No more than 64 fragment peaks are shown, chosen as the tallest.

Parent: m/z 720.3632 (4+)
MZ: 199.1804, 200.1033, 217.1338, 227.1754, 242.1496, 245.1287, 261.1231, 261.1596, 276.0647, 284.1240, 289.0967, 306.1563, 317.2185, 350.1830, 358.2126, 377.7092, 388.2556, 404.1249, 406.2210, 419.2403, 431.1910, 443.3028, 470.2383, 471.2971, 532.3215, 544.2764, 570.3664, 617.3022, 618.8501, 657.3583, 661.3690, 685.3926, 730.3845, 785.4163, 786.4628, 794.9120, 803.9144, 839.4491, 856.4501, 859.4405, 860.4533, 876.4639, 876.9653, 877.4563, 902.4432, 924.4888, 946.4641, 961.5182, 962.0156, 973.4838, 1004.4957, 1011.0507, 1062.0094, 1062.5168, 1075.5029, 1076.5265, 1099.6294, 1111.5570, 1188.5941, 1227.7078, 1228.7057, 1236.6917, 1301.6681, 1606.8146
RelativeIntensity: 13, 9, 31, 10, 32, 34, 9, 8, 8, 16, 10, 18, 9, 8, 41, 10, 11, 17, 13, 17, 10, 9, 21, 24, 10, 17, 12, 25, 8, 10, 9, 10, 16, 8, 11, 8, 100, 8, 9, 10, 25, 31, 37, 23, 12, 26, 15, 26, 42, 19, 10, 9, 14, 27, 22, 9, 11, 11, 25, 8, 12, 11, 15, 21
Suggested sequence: DAPFLIVDC[Carbamidomethyl]GAIPAHLLESELFGHEK (prob. 90%)
Formula: C131H200N32O39S
Calculated monoisotopic mass: 2877.4371 Da
Error: -4.7 ppm
Intensity explained: 57%
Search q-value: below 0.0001
From protein: Sigma-54 dependent transcriptional regulator, Fis family (MXAN_3095, Q1D7S5)
Residues: 191-216
Measured neutral mass: 2877.424 Da
Fragment matches: GAI internal = 242.1496, b3 = 284.1240, C[Carbamidomethyl]GA internal = 289.0967, PAH internal = 306.1563, PFL internal = 358.2126, DC[Carbamidomethyl]GA internal = 404.1249, IPAH internal = 419.2403, b4 = 431.1910, y4 = 470.2383, PFLI internal = 471.2971, PAHLL internal = 532.3215, b5 = 544.2764, PFLIV internal = 570.3664, y5 = 617.3022, b6 = 657.3583, PAHLLE internal = 661.3690, PFLIVD internal = 685.3926, y6 = 730.3845, y14-H2O++ = 794.9120, y14++ = 803.9144, y7 = 859.4405, y15++ = 860.4533, y17++ = 924.4888, y8 = 946.4641, y18++ = 1004.4957, y19++ = 1062.0094, y19++ isotope = 1062.5168, y9 = 1075.5029, y20++ = 1111.5570, y10 = 1188.5941, y11 = 1301.6681, y14 = 1606.8146

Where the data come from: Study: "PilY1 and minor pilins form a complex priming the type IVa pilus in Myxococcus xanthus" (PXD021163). Source species: Myxococcus xanthus DK 1622. Sample conditions: strain: DK1622 derivative. Digestion: trypsin. The instrument was Q Exactive.